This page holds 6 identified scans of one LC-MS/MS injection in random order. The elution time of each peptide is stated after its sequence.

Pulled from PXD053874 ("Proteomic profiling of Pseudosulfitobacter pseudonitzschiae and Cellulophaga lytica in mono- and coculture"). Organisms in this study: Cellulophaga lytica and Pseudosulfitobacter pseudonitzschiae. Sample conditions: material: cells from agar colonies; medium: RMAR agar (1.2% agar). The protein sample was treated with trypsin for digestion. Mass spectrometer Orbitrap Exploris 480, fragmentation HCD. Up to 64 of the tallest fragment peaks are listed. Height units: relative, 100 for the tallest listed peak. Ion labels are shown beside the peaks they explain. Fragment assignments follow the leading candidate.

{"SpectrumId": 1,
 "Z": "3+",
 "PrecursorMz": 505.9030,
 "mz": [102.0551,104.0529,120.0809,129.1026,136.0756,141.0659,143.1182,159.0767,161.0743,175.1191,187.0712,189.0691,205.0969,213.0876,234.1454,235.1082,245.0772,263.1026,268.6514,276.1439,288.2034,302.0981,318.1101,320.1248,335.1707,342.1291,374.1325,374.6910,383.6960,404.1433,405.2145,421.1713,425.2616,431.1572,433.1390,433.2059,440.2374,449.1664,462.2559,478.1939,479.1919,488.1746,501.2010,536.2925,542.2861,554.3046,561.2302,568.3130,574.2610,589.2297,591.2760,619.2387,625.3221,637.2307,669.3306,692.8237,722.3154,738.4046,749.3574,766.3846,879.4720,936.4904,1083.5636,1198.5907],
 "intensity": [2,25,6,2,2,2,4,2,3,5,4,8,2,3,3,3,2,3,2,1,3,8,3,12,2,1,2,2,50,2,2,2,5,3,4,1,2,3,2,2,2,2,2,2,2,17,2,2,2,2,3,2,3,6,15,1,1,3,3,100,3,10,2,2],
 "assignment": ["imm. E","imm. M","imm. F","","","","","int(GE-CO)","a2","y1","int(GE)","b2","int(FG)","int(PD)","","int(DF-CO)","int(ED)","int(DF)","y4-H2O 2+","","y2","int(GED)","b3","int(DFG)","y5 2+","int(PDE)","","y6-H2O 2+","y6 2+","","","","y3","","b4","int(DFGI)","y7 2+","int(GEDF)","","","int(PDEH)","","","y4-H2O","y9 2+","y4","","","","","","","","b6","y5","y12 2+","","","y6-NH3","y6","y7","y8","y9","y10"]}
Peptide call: MGEDFGIPDEHIR, very high, 99%
RT: 27.8 min

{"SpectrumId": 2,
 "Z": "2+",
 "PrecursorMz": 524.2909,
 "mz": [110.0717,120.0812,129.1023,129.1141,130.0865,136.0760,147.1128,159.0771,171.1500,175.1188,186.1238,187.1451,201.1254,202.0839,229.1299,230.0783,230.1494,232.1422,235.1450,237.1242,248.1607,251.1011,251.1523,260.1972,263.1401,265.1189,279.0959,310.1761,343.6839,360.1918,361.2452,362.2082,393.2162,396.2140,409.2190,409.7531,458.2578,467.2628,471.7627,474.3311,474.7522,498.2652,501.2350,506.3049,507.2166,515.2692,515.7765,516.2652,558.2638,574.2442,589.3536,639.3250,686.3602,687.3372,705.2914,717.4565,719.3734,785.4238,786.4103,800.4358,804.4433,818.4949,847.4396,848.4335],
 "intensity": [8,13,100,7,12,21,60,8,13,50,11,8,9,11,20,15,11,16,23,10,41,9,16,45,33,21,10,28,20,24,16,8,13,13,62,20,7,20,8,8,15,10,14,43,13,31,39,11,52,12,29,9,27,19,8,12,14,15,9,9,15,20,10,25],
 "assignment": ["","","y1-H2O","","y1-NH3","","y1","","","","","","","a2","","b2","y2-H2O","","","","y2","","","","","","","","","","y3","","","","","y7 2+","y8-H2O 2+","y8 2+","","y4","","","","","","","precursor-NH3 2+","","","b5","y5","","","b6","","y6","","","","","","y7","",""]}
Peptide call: NDTKDIITK, very high, 99%
RT: 9.6 min

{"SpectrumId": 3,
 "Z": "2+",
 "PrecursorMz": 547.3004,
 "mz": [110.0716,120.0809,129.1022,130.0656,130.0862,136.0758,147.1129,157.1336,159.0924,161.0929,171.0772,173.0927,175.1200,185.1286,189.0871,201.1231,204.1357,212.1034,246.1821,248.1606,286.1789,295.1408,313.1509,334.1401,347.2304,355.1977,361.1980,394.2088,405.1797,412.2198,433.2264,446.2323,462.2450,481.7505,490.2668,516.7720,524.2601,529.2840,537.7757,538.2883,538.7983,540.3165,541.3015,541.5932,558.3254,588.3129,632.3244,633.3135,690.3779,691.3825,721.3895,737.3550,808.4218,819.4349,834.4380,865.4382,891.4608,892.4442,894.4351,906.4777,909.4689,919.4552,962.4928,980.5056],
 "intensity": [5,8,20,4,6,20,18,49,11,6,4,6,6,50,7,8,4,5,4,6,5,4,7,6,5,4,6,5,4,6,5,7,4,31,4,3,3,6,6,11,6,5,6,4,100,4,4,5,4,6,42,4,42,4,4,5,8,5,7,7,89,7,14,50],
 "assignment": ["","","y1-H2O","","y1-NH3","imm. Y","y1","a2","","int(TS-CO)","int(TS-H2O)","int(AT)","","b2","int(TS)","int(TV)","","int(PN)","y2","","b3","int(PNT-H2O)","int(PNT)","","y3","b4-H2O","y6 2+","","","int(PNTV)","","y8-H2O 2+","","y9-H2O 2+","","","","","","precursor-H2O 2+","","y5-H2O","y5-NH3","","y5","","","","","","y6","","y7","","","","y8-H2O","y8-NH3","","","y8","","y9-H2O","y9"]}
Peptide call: IATSYPNTVK, very high, 99%
RT: 15.1 min

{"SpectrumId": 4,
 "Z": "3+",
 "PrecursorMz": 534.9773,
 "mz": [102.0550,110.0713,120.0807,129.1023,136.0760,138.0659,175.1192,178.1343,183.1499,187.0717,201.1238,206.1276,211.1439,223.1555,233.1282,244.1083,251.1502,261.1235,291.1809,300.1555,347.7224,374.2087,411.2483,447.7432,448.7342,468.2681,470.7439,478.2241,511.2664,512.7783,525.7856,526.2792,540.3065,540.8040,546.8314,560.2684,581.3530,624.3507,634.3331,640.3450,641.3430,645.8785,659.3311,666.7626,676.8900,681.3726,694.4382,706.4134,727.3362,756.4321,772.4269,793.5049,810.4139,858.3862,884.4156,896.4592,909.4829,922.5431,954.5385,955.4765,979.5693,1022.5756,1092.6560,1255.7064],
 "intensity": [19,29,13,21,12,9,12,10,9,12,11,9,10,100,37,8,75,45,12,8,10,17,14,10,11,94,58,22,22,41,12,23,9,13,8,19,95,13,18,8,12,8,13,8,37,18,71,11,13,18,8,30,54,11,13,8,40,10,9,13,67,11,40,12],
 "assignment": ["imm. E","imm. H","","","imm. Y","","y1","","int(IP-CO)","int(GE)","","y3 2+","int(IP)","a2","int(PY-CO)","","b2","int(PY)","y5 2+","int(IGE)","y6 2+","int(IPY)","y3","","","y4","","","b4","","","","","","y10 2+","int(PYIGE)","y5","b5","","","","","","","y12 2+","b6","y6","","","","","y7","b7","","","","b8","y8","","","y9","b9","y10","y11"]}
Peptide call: HIPYIGEVLLGHVR, very high, 99%
RT: 35.1 min

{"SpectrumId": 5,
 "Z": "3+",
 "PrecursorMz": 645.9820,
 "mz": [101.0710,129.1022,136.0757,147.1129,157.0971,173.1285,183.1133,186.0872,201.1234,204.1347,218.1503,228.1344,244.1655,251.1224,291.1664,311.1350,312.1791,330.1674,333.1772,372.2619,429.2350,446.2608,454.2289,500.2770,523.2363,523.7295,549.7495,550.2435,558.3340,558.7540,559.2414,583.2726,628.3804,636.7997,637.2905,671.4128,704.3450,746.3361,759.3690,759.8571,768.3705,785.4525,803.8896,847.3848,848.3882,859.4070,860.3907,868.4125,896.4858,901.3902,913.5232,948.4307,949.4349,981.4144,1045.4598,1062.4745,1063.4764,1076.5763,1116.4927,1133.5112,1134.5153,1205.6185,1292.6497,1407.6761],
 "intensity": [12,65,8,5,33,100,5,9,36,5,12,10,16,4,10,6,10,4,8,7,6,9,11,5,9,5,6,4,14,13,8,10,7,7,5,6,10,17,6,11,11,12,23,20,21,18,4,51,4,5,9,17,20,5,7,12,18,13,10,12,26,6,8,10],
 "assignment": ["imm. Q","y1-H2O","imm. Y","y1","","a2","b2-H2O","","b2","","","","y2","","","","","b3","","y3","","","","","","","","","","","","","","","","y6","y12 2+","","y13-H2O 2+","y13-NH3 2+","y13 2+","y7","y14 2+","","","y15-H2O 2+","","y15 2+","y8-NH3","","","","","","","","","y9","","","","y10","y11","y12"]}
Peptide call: TVEAQDSEYQNLGEKPK, very high, 99%
Likely co-fragmented peptide: GVANTTYEYSGK (2+, m/z 645.30): 157.10 b2; 204.13 y2; 228.13 b3; 291.17 y3; 454.23 y4; 583.27 y5; 746.34 y6; 847.38 y7; 948.43 y8; 1062.47 y9; 1133.51 y10
RT: 16.0 min

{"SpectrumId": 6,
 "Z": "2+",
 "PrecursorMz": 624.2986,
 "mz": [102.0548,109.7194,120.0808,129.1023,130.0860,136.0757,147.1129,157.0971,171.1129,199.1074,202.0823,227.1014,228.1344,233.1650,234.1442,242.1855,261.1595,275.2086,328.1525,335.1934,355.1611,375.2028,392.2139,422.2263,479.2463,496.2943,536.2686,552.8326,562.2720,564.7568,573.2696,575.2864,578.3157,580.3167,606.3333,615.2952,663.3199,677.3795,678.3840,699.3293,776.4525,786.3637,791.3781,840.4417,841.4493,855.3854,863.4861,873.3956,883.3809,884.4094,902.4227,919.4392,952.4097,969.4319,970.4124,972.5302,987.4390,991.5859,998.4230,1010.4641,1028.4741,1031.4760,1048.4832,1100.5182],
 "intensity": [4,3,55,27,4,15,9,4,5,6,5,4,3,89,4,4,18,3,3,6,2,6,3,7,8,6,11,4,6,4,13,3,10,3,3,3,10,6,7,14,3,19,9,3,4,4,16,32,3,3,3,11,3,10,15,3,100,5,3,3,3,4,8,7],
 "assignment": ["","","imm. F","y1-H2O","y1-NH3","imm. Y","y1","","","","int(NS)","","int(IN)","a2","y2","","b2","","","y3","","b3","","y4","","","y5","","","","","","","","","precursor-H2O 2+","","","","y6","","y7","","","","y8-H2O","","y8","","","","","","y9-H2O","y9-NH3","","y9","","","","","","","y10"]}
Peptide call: FINSSYNSTSK, very high, 99%
Likely co-fragmented peptide: VGEPKNEDGTYVVSGSTK (3+, m/z 622.98): 157.10 b2; 392.21 y4; 479.25 y5; 578.32 y6; 677.38 y7; 840.44 y8
RT: 13.9 min